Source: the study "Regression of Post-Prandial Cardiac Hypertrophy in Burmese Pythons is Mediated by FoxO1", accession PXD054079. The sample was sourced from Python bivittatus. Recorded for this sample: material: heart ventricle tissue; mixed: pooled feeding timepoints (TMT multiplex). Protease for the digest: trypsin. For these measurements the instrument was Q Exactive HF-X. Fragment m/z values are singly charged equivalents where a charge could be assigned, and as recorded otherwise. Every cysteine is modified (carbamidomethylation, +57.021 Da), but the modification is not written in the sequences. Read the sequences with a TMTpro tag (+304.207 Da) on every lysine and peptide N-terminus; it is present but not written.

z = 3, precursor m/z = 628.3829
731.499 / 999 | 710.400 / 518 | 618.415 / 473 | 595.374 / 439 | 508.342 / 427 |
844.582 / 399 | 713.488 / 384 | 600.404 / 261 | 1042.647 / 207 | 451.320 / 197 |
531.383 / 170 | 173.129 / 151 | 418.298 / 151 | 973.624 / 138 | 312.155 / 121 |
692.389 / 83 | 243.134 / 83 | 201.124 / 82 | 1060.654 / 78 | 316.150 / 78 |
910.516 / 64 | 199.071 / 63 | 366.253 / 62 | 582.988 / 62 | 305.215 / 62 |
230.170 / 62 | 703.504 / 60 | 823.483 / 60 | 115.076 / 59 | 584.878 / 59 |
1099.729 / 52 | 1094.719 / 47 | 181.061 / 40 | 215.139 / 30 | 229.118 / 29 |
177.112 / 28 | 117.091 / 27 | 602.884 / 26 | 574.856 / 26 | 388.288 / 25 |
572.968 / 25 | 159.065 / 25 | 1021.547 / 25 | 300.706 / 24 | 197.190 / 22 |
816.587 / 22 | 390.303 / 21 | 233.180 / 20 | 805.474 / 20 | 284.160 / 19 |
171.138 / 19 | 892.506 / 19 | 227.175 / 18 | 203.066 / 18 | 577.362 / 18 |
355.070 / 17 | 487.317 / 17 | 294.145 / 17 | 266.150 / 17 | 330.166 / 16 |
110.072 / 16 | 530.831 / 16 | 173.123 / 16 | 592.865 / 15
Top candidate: LLSLLESLDSGK [99%]
Modifications: only the fixed ones
Elemental formula: C72[13C]14H149N15[15N]4O26
Calculated mass: 1882.1272 Da
Mass error: -0.2 ppm
Bonds covered: 11 of 11
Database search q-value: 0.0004
Protein: Aldehyde dehydrogenase family 16 member A1 isoform X3 (ALDH16A1, A0A9F2W8E6)
Location: 499-510
Species: Python bivittatus
Order not fixed by the main ion series: none
Annotated peaks: int. LS-CO = 173.129, int. LS = 201.124, int. DS = 203.066, int. LE-CO = 215.139, int. LL = 227.175, int. LD = 229.118, int. LE = 243.134, cleaved tag = 305.215, int. LES-H2O = 312.155, int. SLD = 316.150, int. LES = 330.166, a1 = 390.303, b1 = 418.298, y1 = 451.320, y2 = 508.342, b2 = 531.383, y3-H2O = 577.362, y3 = 595.374, b3-H2O = 600.404, b3 = 618.415, y4-H2O = 692.389, a4 = 703.504, y4 = 710.400, b4-H2O = 713.488, b4 = 731.499, y5-H2O = 805.474, a5 = 816.587, y5 = 823.483, b5 = 844.582, y6-H2O = 892.506, y6 = 910.516, b6 = 973.624, y7-H2O = 1021.547, b7-H2O = 1042.647, b7 = 1060.654